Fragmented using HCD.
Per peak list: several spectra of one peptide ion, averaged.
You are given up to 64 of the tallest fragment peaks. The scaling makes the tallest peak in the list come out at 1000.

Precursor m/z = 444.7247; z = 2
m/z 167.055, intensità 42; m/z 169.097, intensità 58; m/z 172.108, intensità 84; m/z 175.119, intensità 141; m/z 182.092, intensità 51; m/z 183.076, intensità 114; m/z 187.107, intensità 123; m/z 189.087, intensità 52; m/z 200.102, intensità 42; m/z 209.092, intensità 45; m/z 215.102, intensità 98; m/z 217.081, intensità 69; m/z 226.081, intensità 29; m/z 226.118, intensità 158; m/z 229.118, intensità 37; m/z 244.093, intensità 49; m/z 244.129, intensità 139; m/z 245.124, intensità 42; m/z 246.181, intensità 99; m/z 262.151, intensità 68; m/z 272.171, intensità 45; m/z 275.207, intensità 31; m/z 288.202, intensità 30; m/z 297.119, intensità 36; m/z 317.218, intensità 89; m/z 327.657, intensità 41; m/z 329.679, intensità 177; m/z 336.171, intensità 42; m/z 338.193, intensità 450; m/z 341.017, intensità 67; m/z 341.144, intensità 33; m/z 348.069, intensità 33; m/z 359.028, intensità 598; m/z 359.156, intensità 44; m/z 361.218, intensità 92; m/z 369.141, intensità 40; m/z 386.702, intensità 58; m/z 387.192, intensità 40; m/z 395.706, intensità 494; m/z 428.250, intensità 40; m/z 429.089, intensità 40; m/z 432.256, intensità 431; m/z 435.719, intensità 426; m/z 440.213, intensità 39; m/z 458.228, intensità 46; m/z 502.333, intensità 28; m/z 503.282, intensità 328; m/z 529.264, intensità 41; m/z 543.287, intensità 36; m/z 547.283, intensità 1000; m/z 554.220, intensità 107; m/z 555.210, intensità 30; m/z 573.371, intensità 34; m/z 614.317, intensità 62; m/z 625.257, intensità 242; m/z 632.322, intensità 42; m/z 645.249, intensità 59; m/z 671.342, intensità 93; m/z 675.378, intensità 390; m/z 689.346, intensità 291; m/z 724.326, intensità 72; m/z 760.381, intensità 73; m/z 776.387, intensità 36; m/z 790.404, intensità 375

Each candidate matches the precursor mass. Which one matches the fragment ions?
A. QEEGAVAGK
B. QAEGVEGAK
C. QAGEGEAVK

Answer: C
For the b and y ions, the match counts are 1 for A, 4 for B and 7 for C.

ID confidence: 99%
Fragment assignments:
a2: 172.108
b2-18: 182.092
b2-17: 183.076
b2: 200.102
GEG-18 internal: 226.081
GEG internal: 244.093
y2: 246.181
y3: 317.218
y7-18(2+): 336.171
b4-17: 369.141
y4-18: 428.250
p-18(2+): 435.719
y5: 503.282
b6-18: 554.220
y6-18: 614.317
b7-18: 625.257
y6: 632.322
y7: 689.346
b8-18: 724.326
y8: 760.381